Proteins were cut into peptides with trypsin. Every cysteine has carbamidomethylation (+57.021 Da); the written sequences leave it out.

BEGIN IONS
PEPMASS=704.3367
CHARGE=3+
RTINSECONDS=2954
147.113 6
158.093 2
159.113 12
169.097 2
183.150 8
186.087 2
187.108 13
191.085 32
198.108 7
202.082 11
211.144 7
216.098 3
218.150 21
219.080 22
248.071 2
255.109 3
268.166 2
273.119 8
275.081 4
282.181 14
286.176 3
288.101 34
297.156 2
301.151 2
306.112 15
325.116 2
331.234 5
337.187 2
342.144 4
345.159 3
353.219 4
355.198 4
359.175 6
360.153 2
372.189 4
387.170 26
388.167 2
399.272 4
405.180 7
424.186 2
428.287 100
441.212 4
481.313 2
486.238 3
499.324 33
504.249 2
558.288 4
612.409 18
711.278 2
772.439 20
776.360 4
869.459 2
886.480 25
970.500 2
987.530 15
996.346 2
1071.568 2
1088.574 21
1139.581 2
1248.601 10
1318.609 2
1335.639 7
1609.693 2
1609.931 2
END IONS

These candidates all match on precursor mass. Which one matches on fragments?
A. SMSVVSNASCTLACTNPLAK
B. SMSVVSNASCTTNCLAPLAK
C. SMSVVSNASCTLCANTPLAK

SMSVVSNASCTTNCLAPLAK, listed as B.

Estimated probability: 0.99
Peak annotations:
  147.113 y1+
  218.150 y2+
  331.234 y3+
  428.287 y4+
  499.324 y5+
  612.409 y6+
  772.439 y7+
  886.480 y8+
  987.530 y9+
  1088.574 y10+
  1248.601 y11+
  1335.639 y12+
  219.080 b2+
  306.112 b3+
  405.180 b4+
  504.249 b5+
  776.360 b8+
  869.459 y8-NH3+
  970.500 y9-NH3+
  1318.609 y12-NH3+
  288.101 b3-H2O+
  387.170 b4-H2O+
  486.238 b5-H2O+
  191.085 a2+
  158.093 int(NA-CO)
  159.113 int(SV-CO)
  169.097 int(AP)
  183.150 int(PL-CO)
  186.087 int(NA)
  187.108 int(SV)
  202.082 int(SN)
  211.144 int(PL)
  216.098 int(TN)
  248.071 int(SC)
  255.109 int(SNA-H2O)
  268.166 int(SVV-H2O)
  273.119 int(SNA)
  275.081 int(NC)
  282.181 int(LAP)
  286.176 int(SVV)
  301.151 int(VSN)
  345.159 int(CLA)
  353.219 int(APLA)
  360.153 int(SNAS)
  372.189 int(VSNA)
  388.167 int(NCL)